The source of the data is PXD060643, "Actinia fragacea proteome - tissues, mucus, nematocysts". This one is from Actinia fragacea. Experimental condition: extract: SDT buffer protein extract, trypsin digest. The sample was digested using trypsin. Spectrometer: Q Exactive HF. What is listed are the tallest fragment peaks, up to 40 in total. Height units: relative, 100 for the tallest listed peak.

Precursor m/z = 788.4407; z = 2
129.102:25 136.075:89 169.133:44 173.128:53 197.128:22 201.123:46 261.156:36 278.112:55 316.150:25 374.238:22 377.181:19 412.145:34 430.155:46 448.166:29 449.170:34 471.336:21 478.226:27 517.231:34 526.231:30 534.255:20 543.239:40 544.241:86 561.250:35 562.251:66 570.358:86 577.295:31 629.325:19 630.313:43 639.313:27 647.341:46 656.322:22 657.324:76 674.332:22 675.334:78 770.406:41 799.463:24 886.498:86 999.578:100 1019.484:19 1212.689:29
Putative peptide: SLYNVLSTQPVLNK (confident, 99%)
PTMs: none
Formula: C71H118N18O22
Calculated monoisotopic mass: 1574.8668 Da
Mass error: +0.0 ppm
Bonds covered: 9 of 13
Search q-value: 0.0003
Source protein: Acid ceramidase (LOC116286612, A0A6P8H9A2)
Observed mass: 1574.867 Da
Ions assigned: y1-H2O = 129.102 | imm Y = 136.075 | a2 = 173.128 | b2 = 201.123 | y2 = 261.156 | y3 = 374.238 | internal YNV = 377.181 | b4 = 478.226 | y5 = 570.358 | b5 = 577.295 | y7 = 799.463 | y8 = 886.498 | y9 = 999.578 | y11 = 1212.689